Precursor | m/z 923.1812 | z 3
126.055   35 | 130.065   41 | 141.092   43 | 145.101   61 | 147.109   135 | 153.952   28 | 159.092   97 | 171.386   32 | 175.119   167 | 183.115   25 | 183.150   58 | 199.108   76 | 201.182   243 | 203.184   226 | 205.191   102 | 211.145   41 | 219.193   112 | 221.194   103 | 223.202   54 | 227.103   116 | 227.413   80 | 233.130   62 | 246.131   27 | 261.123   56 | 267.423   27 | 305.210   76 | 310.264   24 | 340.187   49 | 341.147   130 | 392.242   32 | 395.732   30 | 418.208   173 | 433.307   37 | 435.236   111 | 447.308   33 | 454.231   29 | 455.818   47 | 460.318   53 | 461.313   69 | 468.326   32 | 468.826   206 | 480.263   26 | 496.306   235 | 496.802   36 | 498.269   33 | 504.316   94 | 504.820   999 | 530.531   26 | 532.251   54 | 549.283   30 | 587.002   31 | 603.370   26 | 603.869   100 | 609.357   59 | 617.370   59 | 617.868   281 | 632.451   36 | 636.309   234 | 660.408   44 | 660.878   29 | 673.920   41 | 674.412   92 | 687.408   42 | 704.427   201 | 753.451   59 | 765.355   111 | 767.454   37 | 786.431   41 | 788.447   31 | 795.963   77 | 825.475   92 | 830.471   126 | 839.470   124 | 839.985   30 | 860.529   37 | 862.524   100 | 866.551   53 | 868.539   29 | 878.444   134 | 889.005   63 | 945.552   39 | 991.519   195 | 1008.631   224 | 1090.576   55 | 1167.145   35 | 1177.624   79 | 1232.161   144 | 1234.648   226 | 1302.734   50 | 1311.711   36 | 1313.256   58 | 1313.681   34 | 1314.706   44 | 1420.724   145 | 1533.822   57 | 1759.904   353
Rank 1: (+304.21)-RK(+304.21)DPELWGSVLLESNPYR 99%
Mods: an iTRAQ 8-plex tag on the N-terminus and an iTRAQ 8-plex tag on K2
Monoisotopic mass: 2766.5278 Da
Share of listed intensity explained: 58%
Cleavages seen: 15 of 17
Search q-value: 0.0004
Neutral mass: 2766.522 Da
Labelled peaks: 175.12: y1, 435.24: y3, 549.28: y4, 636.31: y5, 765.36: y6, 878.44: y7, 991.52: y8, 1090.58: y9, 1177.62: y10, 1234.65: y11, 1420.72: y12, 1533.82: y13, 1759.90: y15, 461.31: b1, 447.31: b2^2, 1008.63: b3, 504.82: b3^2, 617.87: b5^2, 674.41: b6^2, 767.45: b7^2, 795.96: b8^2, 839.47: b9^2, 889.01: b10^2, 945.55: b11^2, 1167.15: b15^2, 418.21: y3-NH3, 532.25: y4-NH3, 496.31: b3-NH3^2, 609.36: b5-NH3^2, 830.47: b9-H2O^2, 199.11: internal PE-CO, 227.10: internal PE, 233.13: internal PY-CO, 261.12: internal PY, 340.19: internal PEL, 159.09: immonium W, 305.21: tag ion

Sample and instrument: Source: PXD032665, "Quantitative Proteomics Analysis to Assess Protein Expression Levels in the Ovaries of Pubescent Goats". The sample was sourced from Capra hircus. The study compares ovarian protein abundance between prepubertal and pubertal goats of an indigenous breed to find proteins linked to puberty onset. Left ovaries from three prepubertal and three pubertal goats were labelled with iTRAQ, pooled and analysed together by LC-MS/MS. Conditions of this sample: strain: Anhui white goat; material: ovary; itraq mix: prepubertal and pubertal ovaries. Digested with trypsin. The data come from Q Exactive HF.